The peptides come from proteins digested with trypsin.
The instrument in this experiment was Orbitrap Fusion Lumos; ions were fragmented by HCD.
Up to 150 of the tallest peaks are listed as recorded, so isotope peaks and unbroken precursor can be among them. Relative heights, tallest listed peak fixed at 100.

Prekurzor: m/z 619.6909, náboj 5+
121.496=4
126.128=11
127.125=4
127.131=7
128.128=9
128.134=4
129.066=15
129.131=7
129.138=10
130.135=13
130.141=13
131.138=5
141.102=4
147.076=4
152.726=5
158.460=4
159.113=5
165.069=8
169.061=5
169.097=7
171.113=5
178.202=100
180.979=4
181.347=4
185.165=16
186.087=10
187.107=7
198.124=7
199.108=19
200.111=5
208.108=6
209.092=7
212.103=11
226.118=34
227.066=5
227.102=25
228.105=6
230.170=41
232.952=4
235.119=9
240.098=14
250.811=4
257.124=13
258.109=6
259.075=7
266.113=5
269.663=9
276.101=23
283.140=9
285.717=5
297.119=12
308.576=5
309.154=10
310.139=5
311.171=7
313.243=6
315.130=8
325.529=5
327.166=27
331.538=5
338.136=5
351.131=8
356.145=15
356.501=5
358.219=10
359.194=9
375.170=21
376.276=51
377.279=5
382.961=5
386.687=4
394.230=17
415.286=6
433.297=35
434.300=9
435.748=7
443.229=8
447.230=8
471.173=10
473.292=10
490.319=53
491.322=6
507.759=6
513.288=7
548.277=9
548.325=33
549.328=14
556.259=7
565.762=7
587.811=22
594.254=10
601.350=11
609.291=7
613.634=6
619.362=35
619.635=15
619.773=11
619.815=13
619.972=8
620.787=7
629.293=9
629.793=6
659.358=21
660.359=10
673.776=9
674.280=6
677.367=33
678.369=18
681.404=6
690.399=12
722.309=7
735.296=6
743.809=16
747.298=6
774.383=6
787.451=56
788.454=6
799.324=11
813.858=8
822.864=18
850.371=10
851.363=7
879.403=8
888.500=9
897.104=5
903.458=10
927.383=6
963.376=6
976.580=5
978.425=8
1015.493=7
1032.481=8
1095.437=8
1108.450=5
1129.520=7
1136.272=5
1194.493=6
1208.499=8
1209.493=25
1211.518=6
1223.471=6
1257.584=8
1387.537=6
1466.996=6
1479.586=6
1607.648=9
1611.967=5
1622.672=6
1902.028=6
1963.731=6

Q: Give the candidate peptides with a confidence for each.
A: M[Oxidation]QVDQEEPHTEEQQQQPQTPAENK[TMT6plex]
Match confidence: high

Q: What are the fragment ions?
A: 376.276 is y1 +K[TMT6plex] | 490.319 is y2 +N | 690.399 is y4 +AE | 787.451 is y5 +P | 394.230 is y5^2 | 888.500 is y6 +T | 276.101 is b2 +M[Oxidation]Q | 375.170 is b3 +V | 747.298 is b6 +DQE | 735.296 is b12^2 | 799.324 is b13^2 +Q | 927.383 is b15^2 +QQ | 473.292 is y2-NH3 | 601.350 is y3-H2O | 435.748 is y6-H2O^2 | 212.103 is b2-CH4SO | 259.075 is b2-NH3 | 311.171 is b3-CH4SO | 297.119 is int AEN-H2O | 309.154 is int PQT-H2O | 315.130 is int AEN | 327.166 is int PQT | 338.136 is int EEP-H2O | 356.145 is int EEP | 594.254 is int PHTEE | 722.309 is int PHTEEQ | 230.170 is tag ion | 126.128 is reporter | 127.125 is reporter | 127.131 is reporter | 128.128 is reporter | 128.134 is reporter | 129.131 is reporter | 129.138 is reporter | 130.135 is reporter | 130.141 is reporter | 131.138 is reporter | 377.279 is y1 isotope | 491.322 is y2 isotope | 788.454 is y5 isotope

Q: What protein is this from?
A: Heat shock 70 kDa protein 4 (Hspa4, Q61316), residues 522 to 545.

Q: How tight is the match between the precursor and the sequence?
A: Calculated m/z 619.6902 implies an error of +1.1 ppm.